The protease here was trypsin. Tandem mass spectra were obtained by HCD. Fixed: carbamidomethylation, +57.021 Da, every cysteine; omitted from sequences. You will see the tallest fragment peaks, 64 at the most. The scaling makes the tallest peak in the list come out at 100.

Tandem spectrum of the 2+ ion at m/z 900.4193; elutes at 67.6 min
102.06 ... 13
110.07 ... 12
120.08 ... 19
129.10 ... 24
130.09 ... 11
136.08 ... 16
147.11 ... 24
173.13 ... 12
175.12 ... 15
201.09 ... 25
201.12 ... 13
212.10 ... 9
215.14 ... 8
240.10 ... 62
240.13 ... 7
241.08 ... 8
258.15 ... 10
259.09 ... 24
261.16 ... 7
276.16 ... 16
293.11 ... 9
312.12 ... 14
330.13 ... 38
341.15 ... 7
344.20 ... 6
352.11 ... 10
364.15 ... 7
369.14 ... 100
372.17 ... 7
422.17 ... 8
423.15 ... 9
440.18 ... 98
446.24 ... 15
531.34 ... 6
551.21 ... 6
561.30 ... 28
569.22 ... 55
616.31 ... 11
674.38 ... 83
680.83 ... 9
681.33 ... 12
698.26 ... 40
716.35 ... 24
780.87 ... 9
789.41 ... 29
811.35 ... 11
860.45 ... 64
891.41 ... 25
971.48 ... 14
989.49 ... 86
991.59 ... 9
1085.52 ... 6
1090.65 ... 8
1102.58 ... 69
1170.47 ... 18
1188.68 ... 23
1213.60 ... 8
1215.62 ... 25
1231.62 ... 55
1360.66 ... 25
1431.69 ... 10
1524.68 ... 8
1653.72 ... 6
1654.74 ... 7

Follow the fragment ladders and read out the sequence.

In neutral form, the 2+ precursor at m/z 900.4193 has a mass of 1798.824 Da.

From a start of water plus a proton (19.018), the y ions read from the C-terminal end:
y1 147.11: +128.09 = K
y2 276.16: +129.05 = E
y4 561.30: +285.14 = a mass that would fit E + R, or V + W
y5 674.38: +113.08 = L/I
y6 789.41: +115.03 = D
y7 860.45: +71.04 = A
y8 989.49: +129.04 = E
y9 1102.58: +113.09 = L/I
y10 1231.62: +129.04 = E
y11 1360.66: +129.04 = E
y12 1431.69: +71.03 = A
Remaining mass between the last y ion and MH+: 368.14 = an unread stretch

b ions, from the N-terminus, starting at a proton (1.007):
b? 240.10: +239.09 = an unread stretch
b? 369.14: +129.04 = E
b? 440.18: +71.04 = A
b? 569.22: +129.04 = E
b? 698.26: +129.04 = E
b? 811.35: +113.09 = L/I
b? 1524.68: +713.33 = an unread stretch
b? 1653.72: +129.04 = E
Subtract the last b ion from the whole peptide (MH+, less water): 128.10 = K

Together the steps give <239.09>EAEELEADL<285.14>EK, with each open stretch written as its mass. Mass does not tell L from I, so L stands for either.

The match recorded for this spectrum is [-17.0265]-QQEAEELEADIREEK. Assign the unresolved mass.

- [-17.0265]-QQ: calculated 239.091, observed 239.09
- RE: calculated 285.144, observed 285.14
The peptide's calculated mass is 1798.822 Da.

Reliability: confident, 99%
Annotated peaks: 102.06 is immonium E, 129.10 is y1-H2O, 130.09 is y1-NH3, 147.11 is y1, 201.09 is EA internal, 212.10 is a2, 240.10 is b2, 241.08 is EE-H2O internal, 258.15 is y2-H2O, 259.09 is EE internal, 276.16 is y2, 312.12 is EAE-H2O internal, 330.13 is EAE internal, 341.15 is a3, 352.11 is b3-NH3, 369.14 is b3, 372.17 is EEL internal, 422.17 is b4-H2O, 423.15 is b4-NH3, 440.18 is b4, 551.21 is b5-H2O, 561.30 is y4, 569.22 is b5, 616.31 is y10²⁺, 674.38 is y5, 680.83 is y11²⁺, 681.33 is y11²⁺+i, 698.26 is b6, 716.35 is y12²⁺, 780.87 is y13²⁺, 789.41 is y6, 811.35 is b7, 860.45 is y7, 891.41 is p-H2O²⁺, 971.48 is y8-H2O, 989.49 is y8, 1102.58 is y9, 1213.60 is y10-H2O, 1231.62 is y10, 1360.66 is y11, 1431.69 is y12, 1524.68 is b13, 1653.72 is b14